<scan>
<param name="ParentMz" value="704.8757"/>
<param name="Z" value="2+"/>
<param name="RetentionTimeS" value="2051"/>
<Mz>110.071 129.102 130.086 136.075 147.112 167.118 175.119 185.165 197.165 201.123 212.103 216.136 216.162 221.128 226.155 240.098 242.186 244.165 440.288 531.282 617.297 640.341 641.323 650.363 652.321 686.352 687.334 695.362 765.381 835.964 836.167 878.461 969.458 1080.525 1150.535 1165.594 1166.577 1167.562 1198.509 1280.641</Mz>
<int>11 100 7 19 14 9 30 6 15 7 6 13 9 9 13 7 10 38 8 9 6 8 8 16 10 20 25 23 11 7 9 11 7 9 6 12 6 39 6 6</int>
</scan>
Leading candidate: KISSDLDGH(+15.99)PVPK 75%
Fragment matches: 110.071 -> Imm-H, 129.102 -> y1-18, 130.086 -> y1-17, 147.112 -> y1, 226.155 -> y2-18, 242.186 -> b2, 244.165 -> y2, 440.288 -> y4, 531.282 -> b5, 650.363 -> y6, 765.381 -> y7, 878.461 -> y8, 969.458 -> b9, 1080.525 -> y10, 1150.535 -> y11-17, 1165.594 -> b11, 1167.562 -> y11, 1280.641 -> y12

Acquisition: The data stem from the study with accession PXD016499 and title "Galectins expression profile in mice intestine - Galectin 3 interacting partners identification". The sample analysed here came from Mus musculus. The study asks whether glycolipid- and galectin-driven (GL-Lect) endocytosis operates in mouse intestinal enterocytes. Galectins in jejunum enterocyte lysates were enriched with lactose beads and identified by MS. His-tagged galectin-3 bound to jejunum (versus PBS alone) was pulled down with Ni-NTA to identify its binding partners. Digestion enzyme: trypsin. Peptides were fragmented with HCD.